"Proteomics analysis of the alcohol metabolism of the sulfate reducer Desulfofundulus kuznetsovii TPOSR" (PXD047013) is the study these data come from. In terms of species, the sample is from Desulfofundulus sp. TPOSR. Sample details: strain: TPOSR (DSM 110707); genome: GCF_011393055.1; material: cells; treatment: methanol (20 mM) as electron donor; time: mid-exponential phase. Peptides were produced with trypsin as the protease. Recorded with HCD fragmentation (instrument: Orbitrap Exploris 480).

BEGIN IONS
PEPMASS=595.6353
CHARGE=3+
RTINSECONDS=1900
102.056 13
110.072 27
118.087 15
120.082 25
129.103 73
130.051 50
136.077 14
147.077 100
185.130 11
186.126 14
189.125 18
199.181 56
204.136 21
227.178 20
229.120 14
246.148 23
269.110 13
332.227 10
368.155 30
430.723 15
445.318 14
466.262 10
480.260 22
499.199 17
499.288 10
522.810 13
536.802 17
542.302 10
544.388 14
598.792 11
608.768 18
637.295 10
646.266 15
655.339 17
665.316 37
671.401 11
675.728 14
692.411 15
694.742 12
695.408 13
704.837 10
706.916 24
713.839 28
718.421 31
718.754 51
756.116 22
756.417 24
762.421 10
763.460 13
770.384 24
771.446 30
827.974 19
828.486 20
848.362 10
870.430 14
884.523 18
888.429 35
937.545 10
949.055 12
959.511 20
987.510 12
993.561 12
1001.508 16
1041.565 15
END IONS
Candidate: TEHMFMAPDRLPIVQ
Match confidence: almost certain, 99%
Mods: none
Formula: C79H125N21O22S2
Theoretical neutral mass: 1783.8749 Da
Precursor error: +5.1 ppm
Share of listed intensity explained: 34%
Backbone bonds with an ion: 9 of 14
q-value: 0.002
Specificity: one end was not made by the enzyme
Order taken from the database: T1-H3, M6-A7, P8-R10
Fragment matches:
| m/z | ion |
|---|---|
| 147.077 | y1 |
| 130.051 | y1-NH3 |
| 665.316 | b11(2+) |
| 368.155 | b3 |
| 713.839 | b12(2+) |
| 110.072 | imm. H |
| 120.082 | imm. F |
| 770.384 | b13(2+) |
| 246.148 | y2 |
| 608.768 | b10(2+) |
| 499.199 | b4 |
| 692.411 | PDRLPI internal |
| 646.266 | b5 |
| 229.120 | y2-NH3 |
| 102.056 | imm. E |
| 937.545 | y8 |
| 704.837 | b12-H2O(2+) |